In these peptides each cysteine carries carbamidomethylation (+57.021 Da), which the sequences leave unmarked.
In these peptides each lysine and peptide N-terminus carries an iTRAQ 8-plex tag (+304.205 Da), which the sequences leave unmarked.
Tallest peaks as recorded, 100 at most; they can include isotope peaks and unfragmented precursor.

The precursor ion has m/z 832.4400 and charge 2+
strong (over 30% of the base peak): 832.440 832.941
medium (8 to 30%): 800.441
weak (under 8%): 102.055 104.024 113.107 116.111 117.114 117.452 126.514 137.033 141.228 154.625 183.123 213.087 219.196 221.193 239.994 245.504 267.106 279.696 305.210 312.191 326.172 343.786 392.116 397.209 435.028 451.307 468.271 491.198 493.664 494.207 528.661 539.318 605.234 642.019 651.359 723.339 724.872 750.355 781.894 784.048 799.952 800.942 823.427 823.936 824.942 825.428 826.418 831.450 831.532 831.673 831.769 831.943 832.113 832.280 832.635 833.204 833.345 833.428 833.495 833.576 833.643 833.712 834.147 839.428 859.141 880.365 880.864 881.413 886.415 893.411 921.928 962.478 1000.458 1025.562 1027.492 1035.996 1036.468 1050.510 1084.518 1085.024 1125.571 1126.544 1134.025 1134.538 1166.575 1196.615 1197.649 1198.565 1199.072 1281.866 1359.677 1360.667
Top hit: YATNAVTGFLM(ox)R (fairly confident)
Mods: oxidation on M11
Calculated monoisotopic mass: 1662.8706 Da
Intensity explained: 86%
Backbone bonds with an ion: 4 of 11
Protein: aspartyl aminopeptidase (PHATRDRAFT_20708, B7G0S9)
Precursor neutral mass: 1662.865 Da
Fragment matches: 839.428 (y7), 1125.571 (y10), 1196.615 (y11), 468.271 (b1), 539.318 (b2), 825.428 (b5), 1025.562 (b7), 723.339 (y6-NH3), 800.441 (precursor-CH4SO++), 823.427 (precursor-H2O++), 823.936 (precursor-NH3++), 832.440 (precursor++), 305.210 (whole tag), 113.107 (reporter ion), 116.111 (reporter ion), 117.114 (reporter ion), 800.942 (precursor-CH4SO++ isotope), 832.941 (precursor++ isotope)

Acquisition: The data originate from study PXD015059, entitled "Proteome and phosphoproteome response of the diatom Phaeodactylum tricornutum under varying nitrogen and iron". Sample species: Phaeodactylum tricornutum. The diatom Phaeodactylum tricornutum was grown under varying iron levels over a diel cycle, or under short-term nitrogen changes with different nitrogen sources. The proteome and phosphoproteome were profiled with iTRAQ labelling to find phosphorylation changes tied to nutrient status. Experimental condition: material: cells. Enzymatic digestion was performed using trypsin. Instrument of acquisition: LTQ Orbitrap Velos.